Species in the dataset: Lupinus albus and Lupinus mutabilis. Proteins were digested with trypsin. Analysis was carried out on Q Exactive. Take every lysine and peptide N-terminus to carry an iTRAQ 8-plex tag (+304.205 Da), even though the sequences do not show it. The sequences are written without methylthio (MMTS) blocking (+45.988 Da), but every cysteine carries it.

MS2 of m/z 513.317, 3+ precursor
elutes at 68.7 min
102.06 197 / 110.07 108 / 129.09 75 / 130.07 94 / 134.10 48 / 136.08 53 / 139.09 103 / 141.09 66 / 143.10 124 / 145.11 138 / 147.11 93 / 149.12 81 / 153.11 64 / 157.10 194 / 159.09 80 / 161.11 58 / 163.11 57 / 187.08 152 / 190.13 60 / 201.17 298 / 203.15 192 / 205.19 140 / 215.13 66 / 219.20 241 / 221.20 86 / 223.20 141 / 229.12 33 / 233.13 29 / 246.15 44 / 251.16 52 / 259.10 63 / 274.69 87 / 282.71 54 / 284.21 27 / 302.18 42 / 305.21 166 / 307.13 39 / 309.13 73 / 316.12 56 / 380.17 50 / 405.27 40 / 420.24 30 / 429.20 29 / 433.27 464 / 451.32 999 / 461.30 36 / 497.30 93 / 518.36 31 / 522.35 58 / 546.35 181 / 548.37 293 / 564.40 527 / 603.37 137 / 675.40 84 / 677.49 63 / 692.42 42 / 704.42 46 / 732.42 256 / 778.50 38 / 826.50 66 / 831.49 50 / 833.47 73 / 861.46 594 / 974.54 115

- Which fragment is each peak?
  y2²⁺ = 282.71 | a1 = 405.27 | b1 = 433.27 | y1 = 451.32 | a2 = 518.36 | b2 = 546.35 | y2 = 564.40 | b3 = 603.37 | y3 = 677.49 | a4 = 704.42 | b4 = 732.42 | a5 = 833.47 | b5 = 861.46 | b6 = 974.54

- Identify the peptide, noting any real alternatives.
  1. QLGEEILK	almost certain

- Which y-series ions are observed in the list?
  y1, y2 and y3.

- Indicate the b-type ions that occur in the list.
  b1, b2, b3, b4, b5 and b6.

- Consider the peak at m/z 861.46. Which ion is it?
  The ion observed at m/z 861.46 is b5. It represents the first 5 residues (QLGEE), charge 1+.